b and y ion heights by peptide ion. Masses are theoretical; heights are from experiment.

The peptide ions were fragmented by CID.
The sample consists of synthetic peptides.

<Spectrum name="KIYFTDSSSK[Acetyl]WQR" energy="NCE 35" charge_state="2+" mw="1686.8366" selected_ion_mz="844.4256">
<mass>242.186 303.178 405.250 417.217 428.216 489.257 518.246 552.318 568.770 600.301 642.304 653.366 659.362 693.340 723.836 746.394 757.370 768.393 780.378 833.426 855.425 920.458 942.457 1029.489 1035.485 1136.533 1199.594 1283.601 1385.674 1446.665 1513.732 1559.749</mass>
<height>0.01 0.10 0.06 0.05 0.06 0.27 0.02 0.17 0.07 0.08 0.04 0.15 0.17 0.02 0.14 0.22 0.02 0.52 0.17 0.25 0.02 1.00 0.09 0.11 0.55 0.68 0.16 0.52 0.08 0.71 0.07 0.14</height>
<annotation>"b2" "y2" "b3" "y6²⁺" "b7²⁺" "y3" "y8²⁺" "b4" "y9²⁺" "b10²⁺" "y10²⁺" "b5" "y4" "b11²⁺" "y11²⁺" "y5" "b12²⁺" "b6" "y12²⁺" "y6" "b7" "y7" "b8" "b9" "y8" "y9" "b10" "y10" "b11" "y11" "b12" "y12"</annotation>
</Spectrum>

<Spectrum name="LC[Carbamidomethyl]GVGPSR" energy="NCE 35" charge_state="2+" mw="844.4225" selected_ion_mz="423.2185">
<mass>258.150 274.122 331.143 359.204 366.677 416.225 430.212 487.233 515.294 572.315 732.346</mass>
<height>0.02 0.41 0.11 0.07 0.17 0.41 0.06 0.03 0.07 1.00 0.07</height>
<annotation>"y5²⁺" "b2" "b3" "y3" "y7²⁺" "y4" "b4" "b5" "y5" "y6" "y7"</annotation>
</Spectrum>

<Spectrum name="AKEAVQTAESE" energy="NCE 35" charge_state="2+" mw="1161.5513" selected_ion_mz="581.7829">
<mass>200.139 235.092 329.182 364.135 364.701 400.219 435.172 464.740 499.287 508.256 536.220 546.264 627.346 664.278 728.394 763.347 799.431 834.384 928.473 963.427 1015.505</mass>
<height>0.02 0.25 0.03 0.09 0.02 0.12 0.08 0.03 1.00 0.21 0.51 0.02 0.42 0.74 0.19 0.14 0.25 0.02 0.55 0.07 0.24</height>
<annotation>"b2" "y2" "b3" "y3" "b7²⁺" "b4" "y4" "b9²⁺" "b5" "b10²⁺" "y5" "y10²⁺" "b6" "y6" "b7" "y7" "b8" "y8" "b9" "y9" "b10"</annotation>
</Spectrum>

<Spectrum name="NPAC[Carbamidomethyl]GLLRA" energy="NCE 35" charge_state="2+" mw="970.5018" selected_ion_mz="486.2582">
<mass>212.103 246.156 265.176 283.140 345.192 359.240 380.710 429.237 441.734 443.171 472.324 500.192 529.346 613.276 689.376 726.360 760.413</mass>
<height>0.13 0.10 0.06 0.10 0.03 0.14 0.14 0.53 1.00 0.13 0.07 0.01 0.32 0.05 0.36 0.04 0.11</height>
<annotation>"b2" "y2" "y5²⁺" "b3" "y6²⁺" "y3" "y7²⁺" "y8²⁺" "b8²⁺" "b4" "y4" "b5" "y5" "b6" "y6" "b7" "y7"</annotation>
</Spectrum>

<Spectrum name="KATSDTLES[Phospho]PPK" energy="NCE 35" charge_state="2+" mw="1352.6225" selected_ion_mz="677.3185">
<mass>200.139 244.166 301.187 302.650 341.218 359.193 375.675 388.219 423.714 426.199 483.713 503.246 507.213 508.217 527.229 555.739 577.753 604.294 613.271 637.259 717.378 750.343 846.420 851.391 966.418 1013.419 1053.450 1110.471 1154.498 1207.524 1225.535</mass>
<height>0.03 0.12 0.08 0.02 1.00 0.01 0.11 0.04 0.02 0.13 0.05 0.27 0.03 0.18 0.09 0.57 0.03 0.11 0.30 0.78 0.19 0.05 0.27 0.21 0.07 0.08 0.14 0.10 0.18 0.04 0.18</height>
<annotation>"b2" "y2" "b3" "b6²⁺" "y3" "b7²⁺" "y6²⁺" "b4" "b8²⁺" "y7²⁺" "y8²⁺" "b5" "b9²⁺" "y4" "y9²⁺" "b10²⁺" "y10²⁺" "b6" "y11²⁺" "y5" "b7" "y6" "b8" "y7" "y8" "b9" "y9" "b10" "y10" "b11" "y11"</annotation>
</Spectrum>

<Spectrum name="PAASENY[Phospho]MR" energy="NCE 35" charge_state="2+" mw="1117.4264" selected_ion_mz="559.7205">
<mass>169.097 175.119 240.134 306.159 327.166 440.157 456.209 475.676 511.194 549.189 570.252 663.232 792.275 813.281 879.307 944.322 950.344 1021.381</mass>
<height>0.14 0.03 0.27 0.11 0.07 0.06 0.10 0.08 0.22 0.16 0.02 0.45 0.09 0.05 0.86 0.05 1.00 0.27</height>
<annotation>"b2" "y1" "b3" "y2" "b4" "y6²⁺" "b5" "y7²⁺" "y8²⁺" "y3" "b6" "y4" "y5" "b7" "y6" "b8" "y7" "y8"</annotation>
</Spectrum>

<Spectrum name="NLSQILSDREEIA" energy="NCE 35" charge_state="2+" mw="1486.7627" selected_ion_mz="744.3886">
<mass>228.134 315.166 443.225 461.224 514.280 556.309 578.801 587.309 617.325 630.825 643.323 669.393 687.367 699.865 732.352 756.425 819.384 871.452 932.468 1027.553 1045.552 1156.596 1173.611 1260.643 1285.638</mass>
<height>0.02 0.02 0.03 0.04 0.01 0.08 0.05 0.03 0.06 0.03 0.45 0.10 0.03 1.00 0.04 0.02 0.19 0.04 0.18 0.05 0.07 0.05 0.03 0.07 0.22</height>
<annotation>"b2" "b3" "b4" "y4" "b9²⁺" "b5" "b10²⁺" "y10²⁺" "y5" "y11²⁺" "b11²⁺" "b6" "y12²⁺" "b12²⁺" "y6" "b7" "y7" "b8" "y8" "b9" "y9" "b10" "y10" "y11" "b11"</annotation>
</Spectrum>

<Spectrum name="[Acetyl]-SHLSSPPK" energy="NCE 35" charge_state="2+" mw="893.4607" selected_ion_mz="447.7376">
<mass>147.113 244.166 258.145 267.109 326.158 341.218 374.685 380.193 383.216 428.250 467.225 515.282 554.257 628.366 651.310 748.362 765.425</mass>
<height>0.04 0.13 0.01 0.50 0.03 0.41 0.06 0.37 1.00 0.20 0.13 0.71 0.17 0.58 0.07 0.04 0.03</height>
<annotation>"y1" "y2" "y5²⁺" "b2" "b6²⁺" "y3" "b7²⁺" "b3" "y7²⁺" "y4" "b4" "y5" "b5" "y6" "b6" "b7" "y7"</annotation>
</Spectrum>

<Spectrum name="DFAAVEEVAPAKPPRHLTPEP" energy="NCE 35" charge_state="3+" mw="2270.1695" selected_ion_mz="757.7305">
<mass>263.103 334.140 342.166 405.177 443.214 504.245 522.285 586.333 633.288 670.378 693.357 705.896 711.867 762.330 819.952 858.447 861.399 884.473 914.989 932.436 934.007 965.513 969.526 1005.044 1014.039 1043.563 1078.579</mass>
<height>0.07 0.10 0.10 0.11 0.02 0.08 0.03 0.02 0.04 0.34 0.02 0.21 0.01 0.02 0.16 0.03 0.07 0.60 0.05 0.09 0.27 0.96 0.33 0.40 0.03 0.08 1.00</height>
<annotation>"b2" "b3" "y3" "b4" "y4" "b5" "y9²⁺" "y10²⁺" "b6" "y12²⁺" "y6" "y13²⁺" "b14²⁺" "b7" "y15²⁺" "b16²⁺" "b8" "y16²⁺" "b17²⁺" "b9" "y17²⁺" "b18²⁺" "y18²⁺" "y19²⁺" "b19²⁺" "y9" "y20²⁺"</annotation>
</Spectrum>

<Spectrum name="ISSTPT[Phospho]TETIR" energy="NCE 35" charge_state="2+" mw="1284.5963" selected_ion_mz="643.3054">
<mass>201.123 288.155 310.174 389.203 400.681 449.208 486.256 499.731 518.293 543.247 586.763 619.341 667.270 768.318 800.355 897.360 998.408 1085.487 1111.492 1172.520</mass>
<height>0.14 0.07 0.01 0.28 0.13 0.46 0.04 0.17 0.15 0.26 0.24 0.18 0.02 0.02 0.15 1.00 0.07 0.22 0.03 0.06</height>
<annotation>"b2" "b3" "y5²⁺" "b4" "y6²⁺" "y7²⁺" "b5" "y8²⁺" "y4" "y9²⁺" "y10²⁺" "y5" "b6" "b7" "y6" "b8" "b9" "y9" "b10" "y10"</annotation>
</Spectrum>

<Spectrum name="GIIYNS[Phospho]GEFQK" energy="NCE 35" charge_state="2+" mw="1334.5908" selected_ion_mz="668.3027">
<mass>275.171 284.197 422.240 447.260 526.708 551.282 561.303 583.250 608.304 639.792 728.302 775.302 889.345 914.366 1052.408 1061.434 1165.493 1189.493</mass>
<height>0.04 0.14 0.26 0.05 0.12 0.03 0.05 1.00 0.09 0.03 0.01 0.08 0.24 0.08 0.38 0.04 0.05 0.09</height>
<annotation>"y2" "b3" "y3" "b4" "y8²⁺" "y4" "b5" "y9²⁺" "y5" "y10²⁺" "b6" "y6" "y7" "b8" "y8" "b9" "y9" "b10"</annotation>
</Spectrum>